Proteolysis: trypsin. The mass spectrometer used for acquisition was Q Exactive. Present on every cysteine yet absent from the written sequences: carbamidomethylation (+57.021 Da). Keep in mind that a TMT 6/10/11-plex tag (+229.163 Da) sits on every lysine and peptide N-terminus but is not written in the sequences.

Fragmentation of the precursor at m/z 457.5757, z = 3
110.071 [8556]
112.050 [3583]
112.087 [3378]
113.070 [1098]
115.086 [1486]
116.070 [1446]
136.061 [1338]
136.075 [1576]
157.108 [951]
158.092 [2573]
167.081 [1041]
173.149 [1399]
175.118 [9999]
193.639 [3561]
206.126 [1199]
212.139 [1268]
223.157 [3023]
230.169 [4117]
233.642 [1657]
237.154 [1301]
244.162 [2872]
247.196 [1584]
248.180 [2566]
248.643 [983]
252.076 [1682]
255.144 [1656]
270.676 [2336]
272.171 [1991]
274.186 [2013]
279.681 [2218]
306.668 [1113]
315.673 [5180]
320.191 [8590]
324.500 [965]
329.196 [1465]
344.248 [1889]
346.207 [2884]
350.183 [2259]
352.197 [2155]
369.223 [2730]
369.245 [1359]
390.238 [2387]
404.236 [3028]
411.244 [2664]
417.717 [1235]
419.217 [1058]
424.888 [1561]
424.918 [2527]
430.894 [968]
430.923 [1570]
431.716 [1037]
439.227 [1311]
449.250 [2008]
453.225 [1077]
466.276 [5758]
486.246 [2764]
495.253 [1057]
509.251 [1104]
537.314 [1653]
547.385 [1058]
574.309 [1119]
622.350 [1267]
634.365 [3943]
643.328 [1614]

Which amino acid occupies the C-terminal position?
That is arginine (R).

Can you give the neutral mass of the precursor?
A neutral mass of 1369.705 Da follows from (m/z − 1.00728) × 3.

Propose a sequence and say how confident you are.
1. RSPS(ph)PAPPPR - strong
2. RS(ph)PSPAPPPR - very weak
Same sequence; the site is what is uncertain.

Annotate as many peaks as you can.
112.087 imm. R-17, 157.108 y1-18, 158.092 y1-17, 175.118 y1, 193.639 b1^2, 230.169 intact tag, 233.642 y4^2, 237.154 b2^2, 255.144 y2-17, 272.171 y2, 320.191 b4-98^2, 352.197 y3-17, 369.223 y3, 404.236 b6-98^2, 424.918 p-98^3, 449.250 y4-17, 453.225 b6^2, 466.276 y4, 537.314 y5, 634.365 y6

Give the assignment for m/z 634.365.
m/z 634.365 is due to y6, that is, the last 6 residues (PAPPPR), charge 1+.

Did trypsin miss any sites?
After R1; 1 in total.

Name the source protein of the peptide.
Serine/arginine repetitive matrix protein 1 (SRRM1, Q8IYB3), residues 559 to 568.

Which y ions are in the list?
y1, y2, y3, y4, y5 and y6.